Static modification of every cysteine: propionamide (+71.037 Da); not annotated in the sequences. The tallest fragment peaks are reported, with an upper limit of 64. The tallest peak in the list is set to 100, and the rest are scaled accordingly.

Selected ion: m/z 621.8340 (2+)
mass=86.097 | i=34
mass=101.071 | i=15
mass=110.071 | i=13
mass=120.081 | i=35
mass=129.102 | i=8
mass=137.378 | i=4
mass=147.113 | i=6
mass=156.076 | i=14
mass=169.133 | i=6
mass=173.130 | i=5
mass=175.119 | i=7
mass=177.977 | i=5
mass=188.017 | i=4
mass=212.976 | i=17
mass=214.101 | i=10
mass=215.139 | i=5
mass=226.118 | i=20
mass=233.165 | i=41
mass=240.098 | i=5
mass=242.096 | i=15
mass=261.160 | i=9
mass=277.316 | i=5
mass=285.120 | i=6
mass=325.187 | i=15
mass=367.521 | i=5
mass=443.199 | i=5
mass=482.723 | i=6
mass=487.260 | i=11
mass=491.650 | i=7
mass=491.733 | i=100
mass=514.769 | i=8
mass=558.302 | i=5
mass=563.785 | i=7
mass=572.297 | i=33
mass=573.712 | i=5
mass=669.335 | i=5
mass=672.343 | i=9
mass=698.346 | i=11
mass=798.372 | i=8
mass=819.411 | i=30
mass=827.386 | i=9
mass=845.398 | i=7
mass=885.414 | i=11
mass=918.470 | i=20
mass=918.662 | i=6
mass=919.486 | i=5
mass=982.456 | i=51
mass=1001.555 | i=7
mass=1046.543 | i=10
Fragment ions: 175.119 y1 +R, 487.260 y5, 558.302 y6 +A, 672.343 y7 +N, 819.411 y8 +F, 918.470 y9 +V, 1046.543 y10 +Q, 572.297 y11^2 +P, 325.187 b3 +VPQ, 514.769 y10-18^2, 563.785 y11-17^2, 169.133 a2, 101.071 immonium Q, 120.081 immonium F
Peptide candidates: {"VPQVFNAGGTPR": "almost certain, 99%"}
Modified residues: none
Molecular formula: C55H87N17O16
Share of listed intensity explained: 31%
Backbone bonds with an ion: 8 of 11
Source protein: Multifunctional protein CAD (CAD, A0AAA9SJJ8)
Residues: 172-183
Species: Bos taurus
Order not fixed by the main ion series: G8-P11

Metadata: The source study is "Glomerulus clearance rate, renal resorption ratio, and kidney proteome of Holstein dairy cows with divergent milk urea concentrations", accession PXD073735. Species of origin: Bos taurus. The sample: strain: German Holstein; material: kidney cortex and medulla; medium: total mixed ration, 15% crude protein. Proteolytic enzyme: trypsin. Measured on Q Exactive HF.